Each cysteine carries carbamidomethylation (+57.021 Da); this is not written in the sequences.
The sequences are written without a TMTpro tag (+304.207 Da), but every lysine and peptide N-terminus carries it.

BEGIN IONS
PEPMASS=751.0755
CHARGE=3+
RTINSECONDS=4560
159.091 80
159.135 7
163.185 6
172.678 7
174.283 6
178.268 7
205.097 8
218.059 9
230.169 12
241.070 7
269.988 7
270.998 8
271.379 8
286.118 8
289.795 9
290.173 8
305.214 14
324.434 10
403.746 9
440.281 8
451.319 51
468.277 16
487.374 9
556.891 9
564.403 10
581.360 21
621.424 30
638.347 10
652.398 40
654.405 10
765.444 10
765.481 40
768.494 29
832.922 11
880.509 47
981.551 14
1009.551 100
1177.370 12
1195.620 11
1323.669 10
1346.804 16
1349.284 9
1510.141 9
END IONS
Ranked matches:
#1 YIALDEWAGCFGIK, 0.99
Mods: only the fixed ones; Monoisotopic mass: 2250.2004 Da; Precursor error: +1.9 ppm; Bond coverage: 11 of 13; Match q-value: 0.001; Protein: SPARC (SPARC, P09486); Position in protein: 280-293; Measured neutral mass: 2250.205 Da; Residues the ladder does not order: A8-C10
Assigned peaks: 159.091 [W immonium] | 205.097 [int FG] | 218.059 [int GC] | 305.214 [cleaved tag] | 440.281 [a1+] | 451.319 [y1+] | 468.277 [b1+] | 564.403 [y2+] | 581.360 [b2+] | 621.424 [y3+] | 652.398 [b3+] | 765.481 [b4+] | 768.494 [y4+] | 880.509 [b5+] | 981.551 [a6+] | 1009.551 [b6+] | 1195.620 [b7+]

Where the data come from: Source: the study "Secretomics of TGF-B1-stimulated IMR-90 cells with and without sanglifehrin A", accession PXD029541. The sample analysed here came from Homo sapiens. Digestion was done with trypsin.